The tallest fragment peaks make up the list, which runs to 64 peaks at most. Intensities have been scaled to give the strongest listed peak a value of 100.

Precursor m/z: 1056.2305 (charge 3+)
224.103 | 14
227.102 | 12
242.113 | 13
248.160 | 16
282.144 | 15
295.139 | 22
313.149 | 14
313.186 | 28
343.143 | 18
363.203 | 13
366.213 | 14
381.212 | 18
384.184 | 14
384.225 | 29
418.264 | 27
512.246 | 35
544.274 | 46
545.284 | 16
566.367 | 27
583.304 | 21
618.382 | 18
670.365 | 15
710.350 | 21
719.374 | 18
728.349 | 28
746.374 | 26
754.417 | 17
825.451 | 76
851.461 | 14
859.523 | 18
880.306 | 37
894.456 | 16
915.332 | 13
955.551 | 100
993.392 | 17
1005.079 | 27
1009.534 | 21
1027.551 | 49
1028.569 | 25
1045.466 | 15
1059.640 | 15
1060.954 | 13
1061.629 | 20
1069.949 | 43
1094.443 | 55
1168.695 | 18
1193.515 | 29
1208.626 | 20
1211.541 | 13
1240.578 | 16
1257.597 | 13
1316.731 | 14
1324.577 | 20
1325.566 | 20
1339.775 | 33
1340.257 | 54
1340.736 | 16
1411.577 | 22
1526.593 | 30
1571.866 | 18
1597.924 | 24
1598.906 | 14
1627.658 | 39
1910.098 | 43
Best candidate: GMADNPMNTILVPSKAPIEQSLIQTVGITK (90%)
Mods: none
Precursor mass error: -2.6 ppm
Share of listed intensity explained: 31%
Precursor neutral mass: 3165.670 Da
Stretches of unproven order: G1-N5, P6-N8, T9-I10, P13-K15, A16-I18, E19-Q20, S21-L22, I23-Q24, T25-V26, G27-I28, T29-K30
Explained peaks:
224.103 | 14 "?"
227.102 | 12 "?"
242.113 | 13 "?"
248.160 | 16 "y_2"
282.144 | 15 "?"
295.139 | 22 "?"
313.149 | 14 "?"
313.186 | 28 "int(PSK)"
343.143 | 18 "int(NPM)"
363.203 | 13 "?"
366.213 | 14 "?"
381.212 | 18 "?"
384.184 | 14 "?"
384.225 | 29 "int(PSKA)"
418.264 | 27 "y_4"
512.246 | 35 "?"
544.274 | 46 "?"
545.284 | 16 "?"
566.367 | 27 "?"
583.304 | 21 "?"
618.382 | 18 "y_6"
670.365 | 15 "?"
710.350 | 21 "?"
719.374 | 18 "?"
728.349 | 28 "?"
746.374 | 26 "?"
754.417 | 17 "?"
825.451 | 76 "?"
851.461 | 14 "?"
859.523 | 18 "y_8"
880.306 | 37 "?"
894.456 | 16 "?"
915.332 | 13 "b_9-NH3"
955.551 | 100 "y_18²⁺"
993.392 | 17 "?"
1005.079 | 27 "y_19²⁺"
1009.534 | 21 "?"
1027.551 | 49 "?"
1028.569 | 25 "?"
1045.466 | 15 "?"
1059.640 | 15 "y_10"
1060.954 | 13 "?"
1061.629 | 20 "y_20²⁺"
1069.949 | 43 "?"
1094.443 | 55 "?"
1168.695 | 18 "y_22²⁺"
1193.515 | 29 "?"
1208.626 | 20 "?"
1211.541 | 13 "?"
1240.578 | 16 "b_12-NH3"
1257.597 | 13 "b_12"
1316.731 | 14 "y_12"
1324.577 | 20 "?"
1325.566 | 20 "?"
1339.775 | 33 "y_25²⁺"
1340.257 | 54 "?"
1340.736 | 16 "?"
1411.577 | 22 "?"
1526.593 | 30 "?"
1571.866 | 18 "?"
1597.924 | 24 "y_15"
1598.906 | 14 "?"
1627.658 | 39 "?"
1910.098 | 43 "y_18"

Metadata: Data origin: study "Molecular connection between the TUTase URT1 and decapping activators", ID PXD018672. The sample was prepared from Arabidopsis thaliana. The digest was prepared with trypsin.